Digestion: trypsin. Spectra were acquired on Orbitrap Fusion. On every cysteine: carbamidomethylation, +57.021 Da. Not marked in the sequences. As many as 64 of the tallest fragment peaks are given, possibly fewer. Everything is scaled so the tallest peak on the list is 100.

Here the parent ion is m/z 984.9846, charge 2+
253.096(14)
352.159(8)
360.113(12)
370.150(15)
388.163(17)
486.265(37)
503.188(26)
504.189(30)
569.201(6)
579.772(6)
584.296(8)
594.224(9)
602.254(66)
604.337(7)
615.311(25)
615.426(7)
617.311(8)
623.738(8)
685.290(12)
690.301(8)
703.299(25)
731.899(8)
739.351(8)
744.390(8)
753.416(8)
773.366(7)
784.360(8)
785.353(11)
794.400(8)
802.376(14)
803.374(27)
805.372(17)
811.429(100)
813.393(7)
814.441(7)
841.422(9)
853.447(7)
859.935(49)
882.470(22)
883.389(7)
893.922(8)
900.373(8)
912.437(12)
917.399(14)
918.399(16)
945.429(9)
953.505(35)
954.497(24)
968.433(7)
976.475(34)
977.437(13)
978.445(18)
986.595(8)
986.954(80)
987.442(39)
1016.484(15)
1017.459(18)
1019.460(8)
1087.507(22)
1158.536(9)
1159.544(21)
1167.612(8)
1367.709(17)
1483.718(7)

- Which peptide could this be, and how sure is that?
  SYHDVTVDVAAPVEGPANK (0.99)

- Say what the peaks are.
  352.159 = internal-HDV, 370.150 = b3-H2O, 388.163 = b3, 486.265 = y5, 503.188 = b4, 579.772 = b11^2, 584.296 = y12^2, 602.254 = b5, 615.311 = y6, 685.290 = b6-H2O, 703.299 = b6, 784.360 = b7-H2O, 794.400 = y8-NH3, 802.376 = b7, 811.429 = y8, 859.935 = y17^2, 882.470 = y9, 917.399 = b8, 918.399 = b8 isotope, 953.505 = y10, 976.475 = p-NH3^2, 1016.484 = b9, 1087.507 = b10, 1158.536 = b11, 1167.612 = y12, 1367.709 = y14, 1483.718 = b14

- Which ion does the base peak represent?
  The identity of the m/z 811.429 peak is y8: the last 8 residues (PVEGPANK), charge 1+.

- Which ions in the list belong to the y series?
  y5, y6, y8, y9, y10, y12, y14 and y17.